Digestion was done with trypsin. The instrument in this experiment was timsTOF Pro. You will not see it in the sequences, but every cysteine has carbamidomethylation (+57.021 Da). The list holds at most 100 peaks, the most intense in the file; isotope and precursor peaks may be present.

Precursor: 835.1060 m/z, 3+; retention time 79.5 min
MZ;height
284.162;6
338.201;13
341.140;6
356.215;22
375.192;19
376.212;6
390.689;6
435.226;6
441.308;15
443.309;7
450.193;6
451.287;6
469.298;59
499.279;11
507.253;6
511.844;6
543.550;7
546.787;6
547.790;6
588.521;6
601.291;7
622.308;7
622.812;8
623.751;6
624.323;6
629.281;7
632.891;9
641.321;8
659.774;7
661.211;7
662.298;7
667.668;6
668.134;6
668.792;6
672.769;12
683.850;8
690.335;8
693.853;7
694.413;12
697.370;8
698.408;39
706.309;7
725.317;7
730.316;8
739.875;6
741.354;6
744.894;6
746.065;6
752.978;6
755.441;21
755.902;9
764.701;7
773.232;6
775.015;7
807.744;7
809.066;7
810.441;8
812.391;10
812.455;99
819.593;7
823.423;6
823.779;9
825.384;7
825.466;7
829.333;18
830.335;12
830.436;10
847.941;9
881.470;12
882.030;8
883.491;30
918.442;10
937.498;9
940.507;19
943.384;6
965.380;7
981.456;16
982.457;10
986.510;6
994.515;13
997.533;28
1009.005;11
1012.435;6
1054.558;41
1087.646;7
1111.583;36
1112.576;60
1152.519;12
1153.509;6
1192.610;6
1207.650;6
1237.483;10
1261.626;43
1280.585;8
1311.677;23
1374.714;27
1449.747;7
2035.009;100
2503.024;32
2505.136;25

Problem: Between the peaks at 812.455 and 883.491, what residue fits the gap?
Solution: Gap of 71.036 observed, consistent with residue mass 71.037 for alanine (A).

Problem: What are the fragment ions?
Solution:
- b(3)-H2O, 338.20
- internal-PQD, 341.14
- b(3), 356.22
- y(3), 375.19
- b(4)-H2O, 451.29
- b(4), 469.30
- y(11)^2+, 499.28
- b(6), 694.41
- y(6), 698.41
- y(7), 755.44
- y(8), 812.46
- y(20)^2+, 847.94
- y(9), 883.49
- b(9), 937.50
- y(10), 940.51
- b(10), 994.52
- y(11), 997.53
- y(23)-H2O^2+, 1009.01
- y(12), 1054.56
- y(13), 1111.58
- b(12), 1192.61
- y(14)-NH3, 1207.65
- b(13)-H2O, 1261.63
- y(15), 1311.68
- b(14)-H2O, 1374.71
- b(15), 1449.75
- y(23), 2035.01

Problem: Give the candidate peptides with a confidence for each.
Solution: ELLLPQDAGGPTSLGGGGAGGPLLAER
Reliability: confident

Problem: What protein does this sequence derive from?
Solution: Zinc finger and BTB domain containing 10 (ZBTB10, F1MZB7), residues 90 to 116.

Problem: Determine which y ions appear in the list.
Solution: y3, y6, y7, y8, y9, y10, y11, y12, y13, y15, y20 and y23.

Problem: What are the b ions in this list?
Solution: b3, b4, b6, b9, b10, b12 and b15.